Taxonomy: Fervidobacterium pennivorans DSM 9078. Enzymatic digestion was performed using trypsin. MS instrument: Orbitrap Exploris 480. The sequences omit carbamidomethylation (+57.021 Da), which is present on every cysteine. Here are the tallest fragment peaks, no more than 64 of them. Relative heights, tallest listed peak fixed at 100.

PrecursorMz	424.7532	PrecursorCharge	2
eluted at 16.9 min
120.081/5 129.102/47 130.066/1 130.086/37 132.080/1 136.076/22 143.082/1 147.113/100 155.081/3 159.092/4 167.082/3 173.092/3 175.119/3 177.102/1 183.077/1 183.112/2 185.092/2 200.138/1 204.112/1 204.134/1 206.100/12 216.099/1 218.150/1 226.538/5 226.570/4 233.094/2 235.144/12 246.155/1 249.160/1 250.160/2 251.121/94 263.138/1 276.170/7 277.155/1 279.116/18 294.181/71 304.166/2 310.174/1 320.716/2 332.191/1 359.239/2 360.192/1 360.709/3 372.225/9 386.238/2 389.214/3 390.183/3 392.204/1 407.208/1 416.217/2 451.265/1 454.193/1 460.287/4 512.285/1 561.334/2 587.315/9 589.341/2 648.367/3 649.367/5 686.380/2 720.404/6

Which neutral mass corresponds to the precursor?
By the relation M = (m/z − 1.00728) × 2, M is 847.492 Da.

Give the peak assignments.
147.113: y1 | 129.102: y1-H2O | 130.086: y1-NH3 | 720.404: y7 | 649.367: y6 | 120.081: imm(F) | 460.287: b4 | 389.214: y4 | 360.709: y7(2+) | 183.112: b2-NH3 | 200.138: b2 | 332.191: y3 | 218.150: y2

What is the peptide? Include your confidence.
KAFIGNAK
Chance of being right: 99%

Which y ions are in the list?
y1, y2, y3, y4, y6 and y7.

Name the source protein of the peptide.
ABC-type branched-chain amino acid transport system, permease component (Ferpe_0629, H9UB65), residues 491 to 498.

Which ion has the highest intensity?
The signal at m/z 147.113 is annotated y1: the last residue (K), charge 1+.

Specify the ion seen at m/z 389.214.
The identity of the m/z 389.214 peak is y4: the last 4 residues (GNAK), charge 1+.